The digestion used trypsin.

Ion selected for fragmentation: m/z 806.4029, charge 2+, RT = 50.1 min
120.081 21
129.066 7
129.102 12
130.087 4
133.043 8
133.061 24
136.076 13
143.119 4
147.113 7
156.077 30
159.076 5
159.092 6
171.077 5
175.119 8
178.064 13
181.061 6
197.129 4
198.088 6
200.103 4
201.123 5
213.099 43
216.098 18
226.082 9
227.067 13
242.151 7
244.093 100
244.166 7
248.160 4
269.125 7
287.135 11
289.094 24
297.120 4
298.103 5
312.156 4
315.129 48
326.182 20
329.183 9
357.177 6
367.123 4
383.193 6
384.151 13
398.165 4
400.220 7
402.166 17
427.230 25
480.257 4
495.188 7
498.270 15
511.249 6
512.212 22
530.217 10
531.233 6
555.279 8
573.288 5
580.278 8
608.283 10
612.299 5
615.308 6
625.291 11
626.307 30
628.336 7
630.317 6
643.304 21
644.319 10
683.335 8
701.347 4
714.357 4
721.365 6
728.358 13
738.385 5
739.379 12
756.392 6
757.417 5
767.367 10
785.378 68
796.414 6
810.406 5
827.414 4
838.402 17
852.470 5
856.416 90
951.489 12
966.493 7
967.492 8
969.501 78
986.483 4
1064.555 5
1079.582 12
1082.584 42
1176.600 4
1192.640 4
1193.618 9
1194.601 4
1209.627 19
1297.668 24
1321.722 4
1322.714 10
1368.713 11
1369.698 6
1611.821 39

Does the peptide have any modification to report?
None to report.

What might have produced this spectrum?
DQASQLLAGTEATLGH
Est. probability: 0.99

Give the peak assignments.
244.093 b2, 856.416 y9, 969.501 y10, 785.378 y8, 315.129 b3, 213.099 y2, 1082.584 y11, 156.077 y1, 427.230 y4, 1297.668 y13, 512.212 b5-18, 643.304 b6, 326.182 y3, 216.098 a2, 838.402 y9-18, 402.166 b4, 498.270 y5, 384.151 b4-18, 227.067 b2-17, 728.358 y7, 951.489 y10-18, 287.135 a3, 625.291 b6-18, 1368.713 y14, 530.217 b5, 767.367 y8-18, 1193.618 y12-17, 329.183 internal SQL, 226.082 b2-18, 967.492 b10-18, 400.220 internal ASQL, 242.151 internal QL, 129.066 internal AG, 615.308 a6, 756.392 b7, 159.076 internal AS, 298.103 b3-17, 810.406 b8-17, 738.385 b7-18, 297.120 b3-18, 480.257 y5-18, 200.103 internal QA, 1192.640 y12-18

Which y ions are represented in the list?
y1, y2, y3, y4, y5, y7, y8, y9, y10, y11, y13 and y14.

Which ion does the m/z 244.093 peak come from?
m/z: 244.093 | Ion: b2 | Description: the first 2 residues (DQ), charge 1+